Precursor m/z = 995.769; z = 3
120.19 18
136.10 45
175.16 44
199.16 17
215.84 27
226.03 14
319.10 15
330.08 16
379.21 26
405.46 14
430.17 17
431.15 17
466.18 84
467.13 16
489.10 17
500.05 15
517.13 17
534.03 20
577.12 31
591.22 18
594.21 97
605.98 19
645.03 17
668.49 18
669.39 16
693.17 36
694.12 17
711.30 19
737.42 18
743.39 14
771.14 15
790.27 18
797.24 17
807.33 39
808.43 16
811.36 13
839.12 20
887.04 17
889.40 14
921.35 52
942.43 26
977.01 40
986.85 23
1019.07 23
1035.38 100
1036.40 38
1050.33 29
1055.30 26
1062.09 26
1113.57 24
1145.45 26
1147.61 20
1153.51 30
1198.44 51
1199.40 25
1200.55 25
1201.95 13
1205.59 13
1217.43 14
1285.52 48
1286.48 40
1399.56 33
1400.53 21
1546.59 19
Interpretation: SQNGFGAQNYNGNSFNSYNNNVQSGFR
Confidence: almost certain
Other candidates: none close
PTMs: none
Chemical formula: C126H177N41O45
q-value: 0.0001
Fragment ions: 175.16 is y1 +R, 379.21 is y3 +GF, 466.18 is y4 +S, 594.21 is y5 +Q, 693.17 is y6 +V, 807.33 is y7 +N, 921.35 is y8 +N, 1035.38 is y9 +N, 1198.44 is y10 +Y, 1285.52 is y11 +S, 1399.56 is y12 +N, 1546.59 is y13 +F, 330.08 is b3 +SQN, 591.22 is b6 +GFG, 790.27 is b8 +AQ, 1217.43 is y22-H2O^2, 517.13 is b5-NH3, 1050.33 is b10-NH3, 711.30 is b14-H2O^2, 1153.51 is y20-H2O^2 or a11, 136.10 is Imm-Y, 467.13 is y4 isotope, 694.12 is y6 isotope, 808.43 is y7 isotope, 1036.40 is y9 isotope, 1199.40 is y10 isotope, 1286.48 is y11 isotope, 1400.53 is y12 isotope

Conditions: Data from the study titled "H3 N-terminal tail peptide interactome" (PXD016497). The origin of the sample is Xenopus laevis. Experimental condition: material: egg extract; extract: biotinylated H3.3 N-terminal tail peptide pull-down, streptavidin beads. Protein digestion was performed with trypsin. Spectra were recorded on Orbitrap Fusion using HCD fragmentation. Fragment tolerance: 0.5 m/z.